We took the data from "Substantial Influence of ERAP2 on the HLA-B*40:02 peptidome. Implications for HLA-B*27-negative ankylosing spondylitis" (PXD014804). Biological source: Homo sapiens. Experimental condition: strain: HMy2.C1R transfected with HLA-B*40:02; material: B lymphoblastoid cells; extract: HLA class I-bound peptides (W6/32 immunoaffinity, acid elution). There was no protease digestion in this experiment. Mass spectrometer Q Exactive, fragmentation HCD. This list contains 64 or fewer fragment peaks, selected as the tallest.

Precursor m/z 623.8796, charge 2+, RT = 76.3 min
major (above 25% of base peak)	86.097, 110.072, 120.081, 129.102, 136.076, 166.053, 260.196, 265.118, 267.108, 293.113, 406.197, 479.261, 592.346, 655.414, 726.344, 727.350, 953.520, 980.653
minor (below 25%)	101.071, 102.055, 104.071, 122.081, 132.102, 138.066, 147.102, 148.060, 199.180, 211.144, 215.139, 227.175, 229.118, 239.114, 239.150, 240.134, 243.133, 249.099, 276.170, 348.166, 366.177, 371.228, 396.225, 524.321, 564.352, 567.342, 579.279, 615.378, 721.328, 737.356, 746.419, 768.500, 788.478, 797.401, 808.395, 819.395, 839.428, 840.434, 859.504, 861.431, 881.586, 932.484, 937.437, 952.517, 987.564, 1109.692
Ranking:
1. HEVLLPGLQKL: 0.99
Mods: none
Monoisotopic mass: 1245.7445 Da
Share of listed intensity explained: 47%
Organism: Homo sapiens
Neutral mass: 1245.745 Da
Fragment annotation: 86.097 L/I immonium; 101.071 Q immonium; 102.055 E immonium; 110.072 H immonium; 132.102 y1; 199.180 internal-LL-28; 211.144 internal-LP; 227.175 internal-LL; 229.118 internal-EV; 239.114 a2; 249.099 b2-18; 260.196 y2; 267.108 b2; 348.166 b3-18; 366.177 b3; 371.228 y3-17; 396.225 internal-PGLQ; 479.261 b4; 524.321 internal-PGLQK; 564.352 a5; 592.346 b5; 655.414 y6; 746.419 b7; 768.500 y7; 859.504 b8; 881.586 y8; 980.653 y9; 987.564 b9; 1109.692 y10
Probably co-isolated: YELLFKEGVM(ox) [z=2] - 166.053 y1; 293.113 b2; 406.197 b3; 579.279 y5; 726.344 y6; 839.428 y7; 952.517 y8